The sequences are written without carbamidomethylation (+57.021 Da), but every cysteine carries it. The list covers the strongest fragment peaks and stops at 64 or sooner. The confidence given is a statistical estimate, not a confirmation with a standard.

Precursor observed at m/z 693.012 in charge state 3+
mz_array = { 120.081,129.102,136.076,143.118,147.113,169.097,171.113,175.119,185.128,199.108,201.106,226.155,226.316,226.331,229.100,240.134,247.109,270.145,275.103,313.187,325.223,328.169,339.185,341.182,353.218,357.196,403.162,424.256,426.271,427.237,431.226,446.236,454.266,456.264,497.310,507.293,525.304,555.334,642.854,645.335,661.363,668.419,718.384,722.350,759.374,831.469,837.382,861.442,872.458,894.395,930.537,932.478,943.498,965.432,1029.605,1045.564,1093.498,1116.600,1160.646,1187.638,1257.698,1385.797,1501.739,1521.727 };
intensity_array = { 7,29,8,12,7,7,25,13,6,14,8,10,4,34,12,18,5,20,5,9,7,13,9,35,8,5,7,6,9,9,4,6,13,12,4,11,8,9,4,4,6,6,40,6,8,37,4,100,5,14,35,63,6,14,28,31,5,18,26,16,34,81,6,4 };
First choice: VAASNIVQMKDDHDKMFK (tentative)
Neutral mass: 2076.014 Da
Peaks accounted for: 129.102 [y1-H2O], 171.113 [b2], 143.118 [a2], 147.113 [y1], 120.081 [imm(F)], 1521.727 [y12]
Further peaks fit a co-eluting peptide: KPMVVLGSSALQR [z=2] - 175.119 [y1], 226.155 [b2], 357.196 [b3], 456.264 [b4], 555.334 [b5], 661.363 [y6], 668.419 [b6], 718.384 [y7], 831.469 [y8], 930.537 [y9], 1029.605 [y10], 1160.646 [y11], 1257.698 [y12]

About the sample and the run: The specimen is from Rattus norvegicus. Cleaved with trypsin. Instrument = Orbitrap Exploris 480.